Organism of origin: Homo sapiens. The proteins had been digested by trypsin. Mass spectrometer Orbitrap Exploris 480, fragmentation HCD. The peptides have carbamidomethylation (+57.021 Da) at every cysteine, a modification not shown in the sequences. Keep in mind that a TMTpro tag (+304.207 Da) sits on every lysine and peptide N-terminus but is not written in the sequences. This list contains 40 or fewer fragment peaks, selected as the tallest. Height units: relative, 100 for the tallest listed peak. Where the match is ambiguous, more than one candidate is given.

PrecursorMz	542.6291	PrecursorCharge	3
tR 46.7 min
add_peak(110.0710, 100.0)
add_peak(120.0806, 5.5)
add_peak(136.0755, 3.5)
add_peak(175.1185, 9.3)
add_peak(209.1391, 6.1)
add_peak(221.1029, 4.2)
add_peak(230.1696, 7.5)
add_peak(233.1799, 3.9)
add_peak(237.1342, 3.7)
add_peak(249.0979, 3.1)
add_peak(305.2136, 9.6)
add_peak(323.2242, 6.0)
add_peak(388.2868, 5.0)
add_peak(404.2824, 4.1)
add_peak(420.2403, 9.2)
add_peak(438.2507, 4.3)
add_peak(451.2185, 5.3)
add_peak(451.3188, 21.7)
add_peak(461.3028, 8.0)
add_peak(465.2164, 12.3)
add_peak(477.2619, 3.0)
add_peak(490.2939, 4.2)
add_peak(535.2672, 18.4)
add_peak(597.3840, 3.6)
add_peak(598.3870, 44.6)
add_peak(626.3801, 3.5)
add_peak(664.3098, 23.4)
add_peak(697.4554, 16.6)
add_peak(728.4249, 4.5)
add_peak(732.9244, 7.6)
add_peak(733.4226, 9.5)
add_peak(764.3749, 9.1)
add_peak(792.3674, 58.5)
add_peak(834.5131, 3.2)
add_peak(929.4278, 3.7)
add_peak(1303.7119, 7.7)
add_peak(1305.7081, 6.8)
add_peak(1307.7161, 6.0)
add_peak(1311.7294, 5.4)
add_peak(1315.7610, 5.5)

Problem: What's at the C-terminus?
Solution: Lysine [K].

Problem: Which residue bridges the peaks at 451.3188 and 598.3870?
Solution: Between the peaks lies a gap of 147.0682, matching phenylalanine (F), for which the residue mass is 147.0684.

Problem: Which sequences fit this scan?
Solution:
1) DN[+0.9840]EQHVFK, probability 99%

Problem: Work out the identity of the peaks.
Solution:
110.0710: imm. H
120.0806: imm. F
209.1391: internal HV-28
237.1342: internal HV
305.2136: tag ion
420.2403: b1
451.3188: y1
465.2164: b5(2+)
535.2672: b2
598.3870: y2
664.3098: b3
697.4554: y3
764.3749: a4
792.3674: b4
834.5131: y4
929.4278: b5